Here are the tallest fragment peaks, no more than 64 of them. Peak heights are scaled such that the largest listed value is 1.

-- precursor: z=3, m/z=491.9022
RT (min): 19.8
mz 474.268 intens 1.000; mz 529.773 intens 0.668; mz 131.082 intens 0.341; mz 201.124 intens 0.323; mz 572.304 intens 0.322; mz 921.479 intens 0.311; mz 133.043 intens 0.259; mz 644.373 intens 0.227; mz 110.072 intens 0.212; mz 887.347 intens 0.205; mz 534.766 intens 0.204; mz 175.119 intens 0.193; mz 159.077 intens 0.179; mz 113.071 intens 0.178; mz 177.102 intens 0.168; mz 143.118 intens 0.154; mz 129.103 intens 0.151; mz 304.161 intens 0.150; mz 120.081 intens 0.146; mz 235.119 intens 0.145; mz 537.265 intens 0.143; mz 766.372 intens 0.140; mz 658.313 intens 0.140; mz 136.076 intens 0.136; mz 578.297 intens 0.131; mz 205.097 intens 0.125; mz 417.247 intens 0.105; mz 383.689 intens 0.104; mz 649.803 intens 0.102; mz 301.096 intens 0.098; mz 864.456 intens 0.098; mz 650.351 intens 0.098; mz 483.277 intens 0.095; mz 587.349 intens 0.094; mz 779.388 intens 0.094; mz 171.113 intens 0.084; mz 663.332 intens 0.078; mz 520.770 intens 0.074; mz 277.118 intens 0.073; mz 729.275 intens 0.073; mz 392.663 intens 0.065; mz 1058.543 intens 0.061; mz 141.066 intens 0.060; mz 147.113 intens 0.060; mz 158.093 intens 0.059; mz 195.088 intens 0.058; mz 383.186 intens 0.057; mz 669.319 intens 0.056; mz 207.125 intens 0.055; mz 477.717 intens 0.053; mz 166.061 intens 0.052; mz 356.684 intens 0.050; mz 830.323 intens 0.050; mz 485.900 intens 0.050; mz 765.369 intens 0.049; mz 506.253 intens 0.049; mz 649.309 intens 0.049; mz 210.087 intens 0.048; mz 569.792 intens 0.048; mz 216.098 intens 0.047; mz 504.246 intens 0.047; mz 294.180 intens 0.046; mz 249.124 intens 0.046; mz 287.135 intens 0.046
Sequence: GTC(cam)PHGGYGLGLER
Match probability: 99%
Modified residues: carbamidomethylation on C3; Elemental formula: C62H96N20O20S; Calculated mass: 1472.6830 Da; Error: +1.2 ppm; Matched intensity: 64%; Measured neutral mass: 1472.685 Da
Fragment ions: 110.072 imm(H), 131.082 a2, 133.043 imm(C(cam)), 136.076 imm(Y), 141.066 b2-H2O, 143.118 internal GL-CO, 158.093 y1-NH3, 159.077 b2, 171.113 internal GL, 175.119 y1, 195.088 internal HG, 207.125 internal PH-CO, 235.119 internal PH, 287.135 y2-NH3, 294.180 y5(2+), 301.096 b3-H2O, 304.161 y2, 417.247 y3, 474.268 y4, 485.900 prec-H2O(3+), 520.770 y10-H2O(2+), 529.773 y10(2+), 578.297 y11(2+), 587.349 y5, 644.373 y6, 649.309 y12-H2O(2+), 649.803 y12-NH3(2+), 658.313 y12(2+), 830.323 b8, 864.456 y8, 887.347 b9, 921.479 y9, 1058.543 y10

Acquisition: The sample was taken from Homo sapiens. Sample details: run type: fraction series; strain: Hep3B; material: cells; health: hepatocellular carcinoma; method: Q Exactive, data-dependent LC-MS/MS; fraction: fraction 1. The fragments were produced by HCD.